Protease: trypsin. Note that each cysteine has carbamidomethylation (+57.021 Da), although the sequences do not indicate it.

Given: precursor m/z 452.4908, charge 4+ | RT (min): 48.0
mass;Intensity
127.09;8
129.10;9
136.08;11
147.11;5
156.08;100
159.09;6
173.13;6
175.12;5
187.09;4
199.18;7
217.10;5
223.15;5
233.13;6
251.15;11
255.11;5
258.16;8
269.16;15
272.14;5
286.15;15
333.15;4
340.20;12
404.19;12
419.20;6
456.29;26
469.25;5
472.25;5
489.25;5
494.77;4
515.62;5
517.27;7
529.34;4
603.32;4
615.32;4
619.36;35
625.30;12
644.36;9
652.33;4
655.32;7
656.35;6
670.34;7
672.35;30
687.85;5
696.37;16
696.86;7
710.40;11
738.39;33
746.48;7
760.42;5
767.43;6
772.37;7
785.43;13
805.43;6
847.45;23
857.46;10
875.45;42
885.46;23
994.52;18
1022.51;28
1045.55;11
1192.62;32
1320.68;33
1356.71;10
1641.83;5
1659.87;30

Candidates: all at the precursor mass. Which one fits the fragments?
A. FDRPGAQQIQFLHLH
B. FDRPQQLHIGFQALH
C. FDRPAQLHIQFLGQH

Candidate B.

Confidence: 99%
Assignments:
m/z 156.08: y(1)
m/z 251.15: y(2)-H2O
m/z 269.16: y(2)
m/z 333.15: internal GFQ
m/z 340.20: y(3)
m/z 404.19: internal GFQA
m/z 419.20: b(3)
m/z 515.62: y(13)^3
m/z 615.32: y(5)
m/z 655.32: y(6)-NH3
m/z 670.34: b(11)^2
m/z 672.35: y(6)
m/z 772.37: b(6)
m/z 785.43: y(7)
m/z 857.46: a(7)
m/z 885.46: b(7)
m/z 994.52: a(8)
m/z 1022.51: b(8)
m/z 1192.62: b(10)
m/z 1659.87: y(14)